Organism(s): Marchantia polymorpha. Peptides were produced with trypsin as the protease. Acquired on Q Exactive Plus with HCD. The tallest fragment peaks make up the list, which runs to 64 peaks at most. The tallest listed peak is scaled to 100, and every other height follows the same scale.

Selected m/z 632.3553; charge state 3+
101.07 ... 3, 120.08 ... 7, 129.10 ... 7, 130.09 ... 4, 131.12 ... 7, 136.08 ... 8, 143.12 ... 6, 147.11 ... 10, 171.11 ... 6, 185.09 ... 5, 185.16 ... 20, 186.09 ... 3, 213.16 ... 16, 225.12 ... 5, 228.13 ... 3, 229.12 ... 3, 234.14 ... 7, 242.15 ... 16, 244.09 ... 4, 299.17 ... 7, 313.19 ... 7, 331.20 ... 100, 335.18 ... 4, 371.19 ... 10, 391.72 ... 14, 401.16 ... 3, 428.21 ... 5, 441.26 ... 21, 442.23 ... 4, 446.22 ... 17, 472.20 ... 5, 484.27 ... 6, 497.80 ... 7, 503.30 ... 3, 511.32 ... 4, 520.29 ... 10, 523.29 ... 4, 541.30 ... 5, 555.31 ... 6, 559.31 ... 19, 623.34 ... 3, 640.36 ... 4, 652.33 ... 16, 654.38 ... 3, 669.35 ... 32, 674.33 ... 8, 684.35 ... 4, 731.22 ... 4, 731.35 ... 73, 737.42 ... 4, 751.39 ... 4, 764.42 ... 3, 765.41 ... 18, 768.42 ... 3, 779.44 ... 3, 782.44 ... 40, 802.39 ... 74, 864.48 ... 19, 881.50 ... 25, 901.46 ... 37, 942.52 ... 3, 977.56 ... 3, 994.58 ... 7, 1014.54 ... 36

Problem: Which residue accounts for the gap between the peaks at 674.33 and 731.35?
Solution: The gap amounts to 57.02; the matching residue is glycine (G) at residue mass 57.02.

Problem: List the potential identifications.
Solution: LQELANLVLVAGDIDPSK
Estimated probability: 99%
Other candidates: none in contention

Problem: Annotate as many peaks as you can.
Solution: 101.07 [imm. Q], 129.10 [y1-H2O], 130.09 [y1-NH3], 143.12 [VA-CO internal], 147.11 [y1], 171.11 [VA internal], 185.09 [PS internal], 185.16 [LV-CO internal], 186.09 [AN internal], 213.16 [LV internal], 225.12 [b2-NH3], 228.13 [NL internal], 229.12 [DI internal], 234.14 [y2], 242.15 [b2], 244.09 [AGD internal], 299.17 [LAN internal], 313.19 [y3-H2O], 331.20 [y3], 371.19 [b3], 401.16 [GDID internal], 428.21 [y4-H2O], 442.23 [y9-H2O++], 446.22 [y4], 484.27 [b4], 541.30 [y5-H2O], 555.31 [b5], 559.31 [y5], 652.33 [b6-NH3], 669.35 [b6], 674.33 [y6], 731.35 [y7], 764.42 [b7-H2O], 765.41 [b7-NH3], 782.44 [b7], 802.39 [y8], 864.48 [b8-NH3], 881.50 [b8], 901.46 [y9], 977.56 [b9-NH3], 1014.54 [y10]

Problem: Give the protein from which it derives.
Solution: Sucrose synthase (MARPO_0122s0057, A0A2R6W9W3), residues 595 to 612.

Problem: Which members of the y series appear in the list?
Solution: y1, y2, y3, y4, y5, y6, y7, y8, y9 and y10.

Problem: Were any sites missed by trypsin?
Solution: Zero.

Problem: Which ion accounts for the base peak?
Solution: At m/z 331.20 the ion is y3, which denotes the last 3 residues (PSK), charge 1+.